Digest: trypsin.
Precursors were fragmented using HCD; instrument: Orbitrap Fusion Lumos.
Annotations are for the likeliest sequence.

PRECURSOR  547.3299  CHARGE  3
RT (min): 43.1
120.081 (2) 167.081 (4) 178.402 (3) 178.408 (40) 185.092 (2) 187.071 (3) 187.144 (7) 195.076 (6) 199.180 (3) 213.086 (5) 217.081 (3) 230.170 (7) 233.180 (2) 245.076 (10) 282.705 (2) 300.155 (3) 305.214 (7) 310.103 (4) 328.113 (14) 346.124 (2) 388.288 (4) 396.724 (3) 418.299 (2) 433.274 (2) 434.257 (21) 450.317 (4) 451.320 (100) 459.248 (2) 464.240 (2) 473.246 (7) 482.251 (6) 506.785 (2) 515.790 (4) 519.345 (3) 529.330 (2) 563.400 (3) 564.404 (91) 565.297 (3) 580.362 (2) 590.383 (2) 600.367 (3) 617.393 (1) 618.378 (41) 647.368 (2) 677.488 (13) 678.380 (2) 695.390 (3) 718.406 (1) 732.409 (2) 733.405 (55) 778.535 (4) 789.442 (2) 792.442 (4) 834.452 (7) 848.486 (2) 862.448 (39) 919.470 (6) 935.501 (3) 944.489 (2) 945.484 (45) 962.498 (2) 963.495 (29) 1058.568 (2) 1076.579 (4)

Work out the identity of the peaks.
187.071	int. AD
217.081	int. DE-CO
245.076	int. DE
282.705	y2²⁺
300.155	int. LAD
305.214	whole tag
328.113	int. DET-H2O
346.124	int. DET
434.257	b1
451.320	y1
519.345	a2
529.330	b2-H2O
564.404	y2
590.383	a3
600.367	b3-H2O
618.378	b3
677.488	y3
733.405	b4
778.535	y4
834.452	a5
862.448	b5
935.501	a6
945.484	b6-H2O
963.495	b6
1058.568	b7-H2O
1076.579	b7

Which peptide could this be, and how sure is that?
(tmtpro)-Q(deam)LADETLLK(tmtpro), 99%

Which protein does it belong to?
Lamin-B1 (LMNB1, P20700), residues 183 to 191.

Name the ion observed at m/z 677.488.
m/z 677.488 is assigned as y3, that is, the last 3 residues (LLK), charge 1+.

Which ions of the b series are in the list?
b1, b3, b4, b5, b6 and b7.